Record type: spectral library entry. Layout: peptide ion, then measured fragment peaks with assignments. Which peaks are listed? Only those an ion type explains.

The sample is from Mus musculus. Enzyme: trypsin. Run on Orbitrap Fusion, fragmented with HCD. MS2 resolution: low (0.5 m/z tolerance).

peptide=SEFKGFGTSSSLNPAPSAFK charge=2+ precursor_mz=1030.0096
m/z 129.1 (I=43) "y1-H2O"
m/z 147.1 (I=13) "y1"
m/z 217.1 (I=17) "b2"
m/z 276.1 (I=29) "y2-H2O"
m/z 294.2 (I=13) "y2"
m/z 364.2 (I=10) "b3"
m/z 549.4 (I=82) "y5 or b5"
m/z 696.4 (I=17) "b6"
m/z 717.4 (I=54) "y7"
m/z 718.4 (I=16) "y7 13C"
m/z 831.5 (I=20) "y8"
m/z 848.6 (I=37) "y17²⁺"
m/z 922.1 (I=39) "y18²⁺"
m/z 1021.2 (I=100) "prec-H2O²⁺"
m/z 1118.6 (I=10) "y11"
m/z 1205.7 (I=12) "y12"
m/z 1228.8 (I=12) "b12"
m/z 1306.6 (I=11) "y13"
m/z 1342.7 (I=21) "b13"
m/z 1363.7 (I=26) "y14"
m/z 1364.7 (I=11) "y14 13C"
Assignment confidence: 0.99

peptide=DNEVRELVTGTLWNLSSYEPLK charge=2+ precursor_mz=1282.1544
m/z 129.2 (I=20) "y1-H2O"
m/z 136.1 (I=19) "Imm-Y"
m/z 147.2 (I=22) "y1"
m/z 339.2 (I=13) "y3-H2O"
m/z 357.2 (I=100) "y3"
m/z 358.2 (I=17) "y3 13C"
m/z 468.3 (I=25) "y4-H2O"
m/z 486.2 (I=18) "y4"
m/z 614.3 (I=15) "b5"
m/z 736.4 (I=15) "y6"
m/z 823.4 (I=26) "y7"
m/z 838.5 (I=14) "b7-H2O"
m/z 856.3 (I=21) "b7"
m/z 955.4 (I=32) "b8"
m/z 956.5 (I=19) "b8 13C"
m/z 1050.6 (I=14) "y9"
m/z 1225.0 (I=68) "y21²⁺"
m/z 1273.4 (I=47) "prec-H2O²⁺"
m/z 1327.7 (I=19) "b12"
m/z 1328.6 (I=16) "b12 13C"
Assignment confidence: 0.99

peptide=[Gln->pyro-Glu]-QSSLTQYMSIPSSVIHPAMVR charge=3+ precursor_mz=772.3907
m/z 136.1 (I=49) "Imm-Y"
m/z 175.1 (I=19) "y1"
m/z 371.2 (I=32) "a4"
m/z 382.1 (I=18) "b4-NH3"
m/z 399.2 (I=13) "b4"
m/z 482.3 (I=37) "b5-H2O"
m/z 500.3 (I=36) "b5"
m/z 573.4 (I=55) "y5"
m/z 574.4 (I=24) "y5 13C"
m/z 597.3 (I=86) "y11²⁺"
m/z 610.4 (I=17) "b11²⁺ or b6-H2O"
m/z 628.4 (I=60) "b6"
m/z 629.4 (I=21) "b6 13C"
m/z 654.1 (I=23) "y12²⁺ or b12²⁺"
m/z 697.7 (I=19) "y13²⁺ or b13²⁺"
m/z 710.4 (I=35) "y6"
m/z 791.4 (I=35) "b7"
m/z 823.5 (I=27) "y7"
m/z 844.6 (I=27) "y15²⁺"
m/z 899.5 (I=19) "y16-H2O²⁺"
m/z 922.5 (I=33) "b8 or y8"
m/z 1096.6 (I=16) "y10"
m/z 1193.7 (I=100) "y11"
m/z 1194.7 (I=46) "y11 13C"
Assignment confidence: 0.99